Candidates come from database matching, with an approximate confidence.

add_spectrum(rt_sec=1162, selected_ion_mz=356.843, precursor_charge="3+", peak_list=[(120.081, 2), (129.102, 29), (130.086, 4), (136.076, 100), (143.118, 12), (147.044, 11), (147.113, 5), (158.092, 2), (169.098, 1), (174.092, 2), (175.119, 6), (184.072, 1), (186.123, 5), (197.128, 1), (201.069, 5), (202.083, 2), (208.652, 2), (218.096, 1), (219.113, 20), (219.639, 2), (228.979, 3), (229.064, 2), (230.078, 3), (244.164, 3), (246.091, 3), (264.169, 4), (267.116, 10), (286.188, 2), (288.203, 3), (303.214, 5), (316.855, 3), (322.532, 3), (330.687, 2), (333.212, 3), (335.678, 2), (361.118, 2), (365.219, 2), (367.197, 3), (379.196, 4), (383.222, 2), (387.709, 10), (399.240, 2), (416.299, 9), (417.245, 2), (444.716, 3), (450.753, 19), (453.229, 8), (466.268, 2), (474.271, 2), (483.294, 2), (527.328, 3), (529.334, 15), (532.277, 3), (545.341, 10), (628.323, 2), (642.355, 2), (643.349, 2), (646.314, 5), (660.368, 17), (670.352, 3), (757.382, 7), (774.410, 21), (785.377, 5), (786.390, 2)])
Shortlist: {"YMNDEIRK": "firm"}
PTMs: none
Monoisotopic mass: 1067.5070 Da
Cleavages seen: 7 of 7
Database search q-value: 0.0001
Fragment annotation:
- y1-H2O+, 129.102
- y1-NH3+, 130.086
- imm. Y, 136.076
- y1+, 147.113
- internal-ND-CO, 202.083
- y3++, 208.652
- internal-MN-CO, 218.096
- internal-ND, 230.078
- internal-MN, 246.091
- y4-H2O++, 264.169
- a2+, 267.116
- y2-NH3+, 286.188
- y2+, 303.214
- y5++, 330.687
- internal-MND, 361.118
- y6-NH3++, 379.196
- y6++, 387.709
- y3+, 416.299
- y7-NH3++, 444.716
- y7++, 453.229
- y4-H2O+, 527.328
- y4+, 545.341
- y5-H2O+, 642.355
- y5+, 660.368
- y6-NH3+, 757.382
- y6+, 774.410

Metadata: Experimental condition: organism: Metallosphaera javensis; material: whole cells; treatment: none (host monoculture). Proteins were proteolysed with trypsin. MS instrument: Orbitrap Exploris 480 | fragmentation: HCD.